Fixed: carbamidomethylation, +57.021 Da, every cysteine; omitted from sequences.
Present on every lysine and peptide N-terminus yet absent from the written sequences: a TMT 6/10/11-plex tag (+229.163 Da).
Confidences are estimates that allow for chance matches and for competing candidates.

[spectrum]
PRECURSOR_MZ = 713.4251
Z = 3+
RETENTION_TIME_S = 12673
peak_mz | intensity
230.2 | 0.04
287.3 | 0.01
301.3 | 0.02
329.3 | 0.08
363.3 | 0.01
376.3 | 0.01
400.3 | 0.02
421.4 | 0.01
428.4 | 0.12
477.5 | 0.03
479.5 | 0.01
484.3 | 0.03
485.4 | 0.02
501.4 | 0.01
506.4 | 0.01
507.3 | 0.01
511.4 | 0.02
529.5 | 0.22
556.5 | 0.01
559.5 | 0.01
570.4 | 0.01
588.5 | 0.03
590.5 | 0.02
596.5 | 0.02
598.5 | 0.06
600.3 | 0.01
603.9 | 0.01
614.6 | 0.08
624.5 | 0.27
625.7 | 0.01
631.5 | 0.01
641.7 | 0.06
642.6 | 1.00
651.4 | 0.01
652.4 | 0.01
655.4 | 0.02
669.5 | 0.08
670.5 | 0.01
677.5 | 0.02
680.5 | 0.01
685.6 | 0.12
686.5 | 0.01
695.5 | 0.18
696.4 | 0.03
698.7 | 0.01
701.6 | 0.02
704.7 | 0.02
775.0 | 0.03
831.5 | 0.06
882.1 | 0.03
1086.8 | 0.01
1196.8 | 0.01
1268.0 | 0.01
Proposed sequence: AIFIFLSNAGGDLITK
ID confidence: 90%
Modified residues: only the fixed ones | Elemental formula: C95[13C]8H166N20[15N]2O26 | Explained intensity: 11% | Cleavages seen: 5 of 15 | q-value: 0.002 | Protein match: Torsin-1B (Tor1b, Q9ER41) | Location: 208-223 | Neutral mass: 2137.253 Da | Stretches of unproven order: I2-S7, N8-L13
Labelled peaks: y4-H2O = 685.6; b14(2+) = 831.5; y2 = 477.5; b15(2+) = 882.1; b13(2+) = 775.0; b1 = 301.3; b7(2+) = 511.4; y4-H2O M+1 = 686.5

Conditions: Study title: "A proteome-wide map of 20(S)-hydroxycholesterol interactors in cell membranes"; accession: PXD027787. The material is from Mus musculus. Conditions of this sample: strain: NIH3T3; material: cell lysate; extract: biotinylated 20(S)-hydroxycholesterol probe pulldown; method: TMT10plex labelling, real-time search. Enzymatic digestion was performed using trypsin. The data were collected using CID fragmentation. The fragment scans are low resolution (about ±0.5 m/z).